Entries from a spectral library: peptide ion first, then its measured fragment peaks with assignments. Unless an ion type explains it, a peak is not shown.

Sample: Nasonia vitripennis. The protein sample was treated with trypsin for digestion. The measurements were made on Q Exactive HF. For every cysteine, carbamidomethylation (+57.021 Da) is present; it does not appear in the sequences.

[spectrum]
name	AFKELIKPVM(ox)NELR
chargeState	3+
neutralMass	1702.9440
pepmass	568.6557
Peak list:
(120.081 679) = immonium F
(175.118 182) = y1
(191.117 625) = a2
(215.138 107) = internal-EL-CO
(219.112 97) = b2
(240.133 72) = internal-KE-H2O
(242.186 122) = internal-IK
(243.133 234) = internal-EL
(258.143 76) = internal-KE
(276.170 165) = internal-FK
(288.202 257) = y2
(371.226 83) = internal-KEL
(405.725 113) = y7-CH4SO²⁺
(437.725 309) = y7²⁺
(469.771 69) = y8-CH4SO²⁺
(476.250 191) = b4
(495.953 187) = y12³⁺
(501.773 284) = y8²⁺
(531.288 82) = y4
(558.313 118) = y9²⁺
(589.330 114) = b5
(614.324 151) = y5-CH4SO
(614.856 244) = y10²⁺
(647.380 214) = y11-CH4SO²⁺
(670.370 119) = y11-H2O²⁺
(678.319 162) = y5
(679.379 510) = y11²⁺
(702.425 134) = b6
(711.426 171) = y12-CH4SO²⁺
(743.427 301) = y12²⁺
(777.387 105) = y6
(810.444 616) = y7-CH4SO
(874.444 999) = y7
(1002.531 157) = y8
Confidence: very high

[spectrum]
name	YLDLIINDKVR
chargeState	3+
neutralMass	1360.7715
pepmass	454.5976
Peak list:
(136.075 999) = immonium Y
(175.119 103) = y1
(199.180 131) = internal-LI-CO
(201.123 241) = internal-LD-CO
(227.174 46) = internal-LI
(229.118 238) = internal-LD
(249.159 414) = a2
(274.186 13) = y2
(277.154 59) = b2
(342.201 140) = internal-LDL
(372.721 91) = y6²⁺
(392.184 40) = b3
(402.283 77) = y3
(429.264 120) = y7²⁺
(485.804 50) = y8²⁺
(517.309 98) = y4
(543.320 133) = y9²⁺
(599.863 47) = y10²⁺
(614.324 30) = y5-NH3
(631.351 306) = y5
(727.412 40) = y6-NH3
(744.434 444) = y6
(840.491 12) = y7-NH3
(857.518 158) = y7
Confidence: very high

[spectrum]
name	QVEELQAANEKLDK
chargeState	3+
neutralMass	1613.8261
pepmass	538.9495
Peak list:
(129.102 462) = y1-H2O
(130.086 224) = y1-NH3
(147.112 351) = y1
(200.139 491) = a2
(210.123 122) = b2-H2O
(211.108 309) = b2-NH3
(228.134 167) = b2
(241.082 240) = internal-EE-H2O
(242.149 237) = internal-LQ
(259.091 562) = internal-EE
(262.139 274) = y2
(339.164 119) = b3-H2O
(340.150 190) = b3-NH3
(353.180 68) = internal-ELQ-H2O
(371.189 68) = internal-ELQ
(373.704 135) = y6²⁺
(375.223 212) = y3
(409.223 195) = y7²⁺
(444.742 377) = y8²⁺
(468.206 420) = b4-H2O
(469.199 271) = b4-NH3
(486.218 61) = b4
(499.765 278) = y9-H2O²⁺
(500.259 623) = y9-NH3²⁺
(503.316 191) = y4
(508.775 240) = y9²⁺
(532.945 60) = prec-H2O³⁺
(565.316 207) = y10²⁺
(581.293 470) = b5-H2O
(599.307 118) = b5
(621.326 110) = y11-NH3²⁺
(629.834 142) = y11²⁺
(632.358 183) = y5
(685.351 205) = y12-H2O²⁺
(694.355 137) = y12²⁺
(694.852 166) = y12²⁺ 13C
(709.353 343) = b6-H2O
(728.382 61) = y6-H2O
(729.374 130) = y6-NH3
(746.404 625) = y6
(780.387 176) = b7-H2O
(800.419 117) = y7-NH3
(817.436 610) = y7
(871.444 140) = y8-NH3
(888.478 999) = y8
(999.500 224) = y9-NH3
(1016.528 120) = y9
Confidence: very high

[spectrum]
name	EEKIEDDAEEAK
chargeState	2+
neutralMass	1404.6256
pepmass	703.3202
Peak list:
(102.055 70) = a1
(129.102 999) = y1-H2O
(130.087 81) = y1-NH3
(147.113 140) = y1
(200.138 26) = y2-H2O
(201.086 14) = internal-AE
(218.150 265) = y2
(231.096 66) = a2
(240.133 77) = internal-EK-H2O
(241.081 51) = b2-H2O
(258.144 13) = internal-EK
(259.091 53) = b2
(329.181 43) = y3-H2O
(330.128 17) = internal-AEE
(347.191 86) = y3
(369.176 105) = b3-H2O
(371.230 17) = internal-EKI
(387.188 60) = b3
(472.272 16) = a4
(476.231 23) = y4
(482.261 207) = b4-H2O
(500.272 133) = b4
(547.271 129) = y5
(565.760 19) = y10-NH3²⁺
(574.277 342) = y10²⁺
(611.300 63) = b5-H2O
(629.315 18) = b5
(629.791 22) = y11-H2O²⁺
(630.292 46) = y11-NH3²⁺
(638.793 63) = y11²⁺
(662.296 133) = y6
(694.312 781) = prec-H2O²⁺
(726.319 21) = b6-H2O
(777.325 175) = y7
(841.349 23) = b7-H2O
(859.361 17) = b7
(888.365 78) = y8-H2O
(889.357 17) = y8-NH3
(906.366 575) = y8
(930.395 50) = b8
(1001.433 14) = y9-H2O
(1019.452 399) = y9
(1041.418 16) = b9-H2O
(1059.434 18) = b9
(1147.534 56) = y10
(1170.480 24) = b10-H2O
(1188.480 17) = b10
(1259.515 42) = b11
Confidence: very high

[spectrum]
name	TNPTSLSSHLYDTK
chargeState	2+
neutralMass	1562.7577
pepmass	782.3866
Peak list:
(129.102 195) = y1-H2O
(130.086 29) = y1-NH3
(147.112 132) = y1
(171.112 163) = internal-PT-CO
(181.096 22) = internal-PT-H2O
(188.102 71) = a2
(198.086 25) = b2-H2O
(199.071 81) = b2-NH3
(199.107 167) = internal-PT
(216.097 429) = b2
(230.149 76) = y2-H2O
(248.160 628) = y2
(268.129 131) = internal-PTS-H2O
(286.138 89) = internal-PTS
(296.122 22) = b3-NH3
(363.188 131) = y3
(396.184 22) = b4-H2O
(397.171 26) = b4-NH3
(483.217 26) = b5-H2O
(526.249 185) = y4
(566.784 31) = y10-H2O²⁺
(575.788 68) = y10²⁺
(626.317 101) = y11²⁺
(639.333 112) = y5
(665.834 142) = y12-H2O²⁺
(674.839 999) = y12²⁺
(723.348 26) = y13-NH3²⁺
(773.876 55) = prec-NH3²⁺
(776.394 137) = y6
(863.426 173) = y7
(932.441 60) = y8-H2O
(950.454 415) = y8
(1038.518 27) = b10
(1063.535 228) = y9
(1150.574 414) = y10
(1251.620 219) = y11
(1316.599 86) = b12
(1330.655 53) = y12-H2O
(1348.670 483) = y12
Confidence: very high

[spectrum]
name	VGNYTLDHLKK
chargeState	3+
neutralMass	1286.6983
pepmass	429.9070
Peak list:
(110.072 103) = immonium H
(129.102 999) = a2
(130.086 240) = y1-NH3
(136.076 567) = immonium Y
(147.113 434) = y1
(157.097 125) = b2
(275.207 83) = y2
(509.288 83) = y8²⁺
(525.349 77) = y4
(586.313 96) = y10-NH3²⁺
(594.821 214) = y10²⁺
(640.372 130) = y5
(753.459 80) = y6
(854.511 197) = y7
Confidence: very high